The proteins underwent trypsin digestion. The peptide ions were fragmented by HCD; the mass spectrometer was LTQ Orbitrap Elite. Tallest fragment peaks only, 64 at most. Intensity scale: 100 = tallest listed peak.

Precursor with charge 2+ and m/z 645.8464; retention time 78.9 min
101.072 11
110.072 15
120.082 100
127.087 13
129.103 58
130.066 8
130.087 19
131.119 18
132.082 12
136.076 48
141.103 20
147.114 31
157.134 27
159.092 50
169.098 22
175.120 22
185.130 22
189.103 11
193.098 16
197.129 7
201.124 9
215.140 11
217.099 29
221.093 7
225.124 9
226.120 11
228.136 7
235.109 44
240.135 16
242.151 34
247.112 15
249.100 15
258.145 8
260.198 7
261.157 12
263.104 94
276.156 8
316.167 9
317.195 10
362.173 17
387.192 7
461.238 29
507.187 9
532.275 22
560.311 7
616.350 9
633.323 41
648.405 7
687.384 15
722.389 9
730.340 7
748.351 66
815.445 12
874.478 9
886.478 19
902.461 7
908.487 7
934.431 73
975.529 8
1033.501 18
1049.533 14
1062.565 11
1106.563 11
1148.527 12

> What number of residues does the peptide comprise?
13 residues in total.

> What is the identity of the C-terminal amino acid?
Arginine (R).

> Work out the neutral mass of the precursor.
(m/z − 1.00728) × 2 = 1289.678 Da.

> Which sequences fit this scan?
ALGYAQAALDAAR, 99%

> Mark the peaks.
| m/z | ion |
|---|---|
| 101.07 | Q immonium |
| 136.08 | Y immonium |
| 157.13 | a2 |
| 175.12 | y1 |
| 185.13 | b2 |
| 242.15 | b3 |
| 317.20 | y3 |
| 616.35 | y6 |
| 687.38 | y7 |
| 815.45 | y8 |
| 886.48 | y9 |
| 1106.56 | y11 |

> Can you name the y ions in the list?
y1, y3, y6, y7, y8, y9 and y11.

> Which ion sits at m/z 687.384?
Peak at m/z 687.384, assigned y7: the last 7 residues (AALDAAR), charge 1+.

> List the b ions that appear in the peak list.
b2 and b3.